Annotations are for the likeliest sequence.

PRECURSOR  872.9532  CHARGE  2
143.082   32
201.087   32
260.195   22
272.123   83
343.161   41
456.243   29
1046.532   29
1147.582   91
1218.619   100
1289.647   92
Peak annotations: 260.195 is y2+, 1046.532 is y10+, 1147.582 is y11+, 1218.619 is y12+, 1289.647 is y13+, 143.082 is b2+, 272.123 is b3+, 343.161 is b4+, 456.243 is b5+, 201.087 is internal-AE
Candidate: AAEALAATSAAEAVEELK
Estimated confidence: 0.90
Molecular formula: C74H125N19O29
Calculated monoisotopic mass: 1743.8891 Da
Precursor mass error: +1.6 ppm
Matched intensity: 100%
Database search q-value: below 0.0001
Source protein: Flagellar radial spoke protein 2 (RSP2, Q6UBQ3)
Organism: Chlamydomonas reinhardtii
Measured neutral mass: 1743.892 Da

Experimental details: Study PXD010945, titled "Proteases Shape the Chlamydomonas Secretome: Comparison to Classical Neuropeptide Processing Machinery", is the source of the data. In terms of species, the sample is from Chlamydomonas reinhardtii. Recorded for this sample: material: soluble secretome of mating gametes; extract: SDS-PAGE gel slice, tryptic digest. Peptides were produced with trypsin as the protease. For these measurements the instrument was Orbitrap Fusion.